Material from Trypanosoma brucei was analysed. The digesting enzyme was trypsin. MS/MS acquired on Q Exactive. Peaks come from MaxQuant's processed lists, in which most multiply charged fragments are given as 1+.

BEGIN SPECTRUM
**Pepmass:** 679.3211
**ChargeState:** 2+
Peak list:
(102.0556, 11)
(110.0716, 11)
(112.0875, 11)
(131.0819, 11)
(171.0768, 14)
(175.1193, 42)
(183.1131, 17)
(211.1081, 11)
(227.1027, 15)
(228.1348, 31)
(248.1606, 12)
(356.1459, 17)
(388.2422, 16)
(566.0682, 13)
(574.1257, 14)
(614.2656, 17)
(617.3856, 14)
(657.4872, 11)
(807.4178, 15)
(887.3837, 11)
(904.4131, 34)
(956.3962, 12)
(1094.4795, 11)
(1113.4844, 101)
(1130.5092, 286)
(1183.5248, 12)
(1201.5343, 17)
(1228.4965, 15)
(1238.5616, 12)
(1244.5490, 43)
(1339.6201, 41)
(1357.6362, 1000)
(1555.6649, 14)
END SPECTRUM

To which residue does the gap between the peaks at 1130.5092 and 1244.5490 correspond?
The separation is 114.0398, consistent with asparagine (N) at residue mass 114.0429.

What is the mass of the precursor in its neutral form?
The value is 1356.628 Da, the product of (m/z − 1.00728) and 2.

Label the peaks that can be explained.
102.0556 E immonium, 112.0875 R-NH3 immonium, 175.1193 y1, 211.1081 b2-NH3, 228.1348 b2, 356.1459 PEE internal, 388.2422 y3, 614.2656 y10-NH3^2, 887.3837 y7-NH3, 904.4131 y7, 1113.4844 y9-NH3, 1130.5092 y9, 1183.5248 b10, 1244.5490 y10, 1357.6362 p

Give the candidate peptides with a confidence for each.
LNPEEEEEGRR (99%)

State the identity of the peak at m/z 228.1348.
The signal at m/z 228.1348 is annotated b2: the first 2 residues (LN), charge 1+.

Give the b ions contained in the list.
b2 and b10.

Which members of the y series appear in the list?
y1, y3, y7, y9 and y10.